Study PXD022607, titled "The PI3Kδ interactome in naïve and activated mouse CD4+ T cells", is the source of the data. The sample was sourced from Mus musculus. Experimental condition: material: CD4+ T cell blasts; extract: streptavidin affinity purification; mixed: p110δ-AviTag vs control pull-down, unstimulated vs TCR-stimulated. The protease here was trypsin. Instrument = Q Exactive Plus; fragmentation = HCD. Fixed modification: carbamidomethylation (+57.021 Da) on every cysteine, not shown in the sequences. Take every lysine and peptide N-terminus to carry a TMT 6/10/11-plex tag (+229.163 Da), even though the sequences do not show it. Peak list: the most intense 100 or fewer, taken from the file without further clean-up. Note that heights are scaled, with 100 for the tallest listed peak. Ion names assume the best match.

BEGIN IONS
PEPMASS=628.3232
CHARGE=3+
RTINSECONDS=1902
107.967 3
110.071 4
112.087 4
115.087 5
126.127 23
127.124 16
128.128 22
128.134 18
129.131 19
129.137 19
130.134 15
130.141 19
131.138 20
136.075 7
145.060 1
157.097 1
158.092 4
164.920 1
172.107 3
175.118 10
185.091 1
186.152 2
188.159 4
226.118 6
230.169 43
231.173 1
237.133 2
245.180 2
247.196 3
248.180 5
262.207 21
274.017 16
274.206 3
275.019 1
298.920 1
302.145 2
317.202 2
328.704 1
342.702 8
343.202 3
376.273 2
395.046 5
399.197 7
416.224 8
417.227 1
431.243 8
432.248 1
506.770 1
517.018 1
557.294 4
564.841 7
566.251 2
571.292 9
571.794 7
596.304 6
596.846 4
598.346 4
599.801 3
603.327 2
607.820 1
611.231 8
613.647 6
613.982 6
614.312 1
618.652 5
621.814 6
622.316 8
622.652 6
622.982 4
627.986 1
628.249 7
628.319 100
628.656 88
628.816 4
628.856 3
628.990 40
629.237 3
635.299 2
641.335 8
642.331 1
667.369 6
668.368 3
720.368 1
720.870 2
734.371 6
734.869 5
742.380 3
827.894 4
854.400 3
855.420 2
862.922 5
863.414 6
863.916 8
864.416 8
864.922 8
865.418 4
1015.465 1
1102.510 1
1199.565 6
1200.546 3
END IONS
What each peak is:
175.118	y1
416.224	y4
641.335	y6
742.380	y7
1102.510	y11
1199.565	y12
317.202	b1
431.243	b3
342.702	b5++
506.770	b9++
571.292	b10++
621.814	b11++
734.371	b13++
158.092	y1-NH3
302.145	y3-NH3
399.197	y4-NH3
854.400	y8-NH3
667.369	b5-NH3
622.316	precursor-H2O+++
628.319	precursor+++
112.087	imm R-NH3
230.169	intact tag
126.127	reporter ion
127.124	reporter ion
128.128	reporter ion
128.134	reporter ion
129.131	reporter ion
129.137	reporter ion
130.134	reporter ion
130.141	reporter ion
131.138	reporter ion
231.173	intact tag isotope
343.202	b5++ isotope
417.227	y4 isotope
432.248	b3 isotope
571.794	b10++ isotope
622.652	precursor-H2O+++ isotope
622.982	precursor-H2O+++ 2nd isotope
628.656	precursor+++ isotope
628.990	precursor+++ 2nd isotope
668.368	b5-NH3 isotope
734.869	b13++ isotope
Peptide candidates:
- SGGPRPSGSETPQPSGR, almost certain
Modified residues: only the fixed ones
Formula: C74[13C]4H128N25[15N]O28
Calculated mass: 1881.9496 Da
Precursor mass error: -1.0 ppm
Intensity explained: 71%
From protein: Kinase (Itpkb, B2RXC2)
Location: 22-38
Observed mass: 1881.948 Da